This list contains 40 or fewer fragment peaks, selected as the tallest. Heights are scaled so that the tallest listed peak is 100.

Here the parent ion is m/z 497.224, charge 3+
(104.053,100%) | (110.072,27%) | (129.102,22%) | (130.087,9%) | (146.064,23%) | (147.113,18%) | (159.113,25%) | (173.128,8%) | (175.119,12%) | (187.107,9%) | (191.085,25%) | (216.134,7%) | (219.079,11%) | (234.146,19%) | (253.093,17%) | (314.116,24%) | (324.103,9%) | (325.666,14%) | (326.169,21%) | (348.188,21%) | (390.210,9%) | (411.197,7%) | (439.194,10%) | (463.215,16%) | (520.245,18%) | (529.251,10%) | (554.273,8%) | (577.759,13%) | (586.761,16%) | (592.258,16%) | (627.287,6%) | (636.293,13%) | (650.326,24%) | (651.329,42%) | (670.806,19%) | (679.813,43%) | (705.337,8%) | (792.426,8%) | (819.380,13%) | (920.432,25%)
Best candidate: MSVDHTNIEDNSK
Estimated probability: 99%
Modified residues: none
Formula: C59H96N18O25S
Calculated mass: 1488.6515 Da
Protein: Lipoprotein (MXAN_4184, Q1D4R4)
Residues: 138-150
Organism: Myxococcus xanthus
Precursor neutral mass: 1488.650 Da
Residues whose order the peaks leave open: none
What each peak is:
y1: 147.113
y2: 234.146
y3: 348.188
y4: 463.215
y5: 592.258
y6: 705.337
y7: 819.380
y8: 920.432
y9^2+: 529.251
y10^2+: 586.761
y11^2+: 636.293
y12^2+: 679.813
b2: 219.079
y1-H2O: 129.102
y1-NH3: 130.087
y2-H2O: 216.134
y9-H2O^2+: 520.245
y10-H2O^2+: 577.759
y11-H2O^2+: 627.287
y12-H2O^2+: 670.806
a2: 191.085
int SV-CO: 159.113
int SV: 187.107
int DH: 253.093
int SVDH: 439.194
immonium M: 104.053
immonium H: 110.072

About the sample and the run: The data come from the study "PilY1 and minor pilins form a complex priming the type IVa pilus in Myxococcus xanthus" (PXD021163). Species of origin: Myxococcus xanthus DK 1622. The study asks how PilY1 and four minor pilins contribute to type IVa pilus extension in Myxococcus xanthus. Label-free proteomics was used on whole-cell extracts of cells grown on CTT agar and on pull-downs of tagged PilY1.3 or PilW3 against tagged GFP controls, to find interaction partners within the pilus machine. Conditions of this sample: strain: DK1622 derivative. The peptides result from digestion with trypsin. Mass spectrometer: Q Exactive.